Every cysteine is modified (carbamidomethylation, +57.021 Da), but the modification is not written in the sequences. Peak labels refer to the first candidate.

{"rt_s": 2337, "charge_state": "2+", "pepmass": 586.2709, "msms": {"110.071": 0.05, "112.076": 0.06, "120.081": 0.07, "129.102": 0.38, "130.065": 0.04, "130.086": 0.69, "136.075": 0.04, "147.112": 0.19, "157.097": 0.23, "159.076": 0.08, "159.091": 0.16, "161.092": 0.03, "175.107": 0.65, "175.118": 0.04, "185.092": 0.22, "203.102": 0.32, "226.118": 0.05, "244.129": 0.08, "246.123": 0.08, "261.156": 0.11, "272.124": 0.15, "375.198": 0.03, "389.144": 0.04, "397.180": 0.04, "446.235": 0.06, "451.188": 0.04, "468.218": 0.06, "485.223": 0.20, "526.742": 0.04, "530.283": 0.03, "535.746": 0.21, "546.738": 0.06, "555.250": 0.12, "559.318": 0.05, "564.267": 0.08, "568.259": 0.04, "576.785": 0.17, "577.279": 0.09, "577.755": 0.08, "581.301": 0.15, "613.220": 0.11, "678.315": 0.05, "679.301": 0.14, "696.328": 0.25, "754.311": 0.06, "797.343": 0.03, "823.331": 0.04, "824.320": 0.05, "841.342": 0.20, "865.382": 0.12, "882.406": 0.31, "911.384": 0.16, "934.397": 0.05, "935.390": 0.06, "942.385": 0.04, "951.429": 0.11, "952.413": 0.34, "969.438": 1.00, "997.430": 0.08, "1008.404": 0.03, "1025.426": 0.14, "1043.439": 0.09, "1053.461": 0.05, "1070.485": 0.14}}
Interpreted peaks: 969.438 = y8, 130.086 = y1-NH3, 175.107 = a2, 129.102 = y1-H2O, 952.413 = y8-NH3, 203.102 = b2, 882.406 = y7, 696.328 = y6, 185.092 = b2-H2O, 535.746 = y9^2, 485.223 = y8^2, 147.112 = y1, 911.384 = b8, 159.091 = imm W, 272.124 = b3-H2O, 1025.426 = b9, 679.301 = y6-NH3, 1070.485 = y9, 865.382 = y7-NH3, 613.220 = b5, 951.429 = y8-H2O, 261.156 = y2, 997.430 = a9, 577.755 = precursor-NH3^2, 244.129 = y2-NH3, 446.235 = y4, 559.318 = y5, 1053.461 = y9-NH3, 678.315 = y6-H2O, 526.742 = y9-H2O^2, 797.343 = b7, 375.198 = y3, 1008.404 = b9-NH3
Match: TTSWDLANNK with a sodium ion in place of a proton (+21.982 Da); the site is not settled
Assignment confidence: good, 90%
Source protein: Lectin (LE1, P05046)
Location: 183-192
Measured neutral mass: 1170.527 Da

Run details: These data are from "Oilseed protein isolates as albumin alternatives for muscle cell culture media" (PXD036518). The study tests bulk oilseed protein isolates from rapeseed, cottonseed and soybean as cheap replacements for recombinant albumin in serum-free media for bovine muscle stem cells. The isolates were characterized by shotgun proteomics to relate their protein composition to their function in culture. Conditions of this sample: organism: Glycine max; material: soybean protein isolate; extract: alkaline extraction, acid precipitation, soluble at pH 7.2, ultrafiltration 3 kDa. Proteins were subjected to digestion with trypsin. MS2 spectra: HCD, acquired on Orbitrap Exploris 480.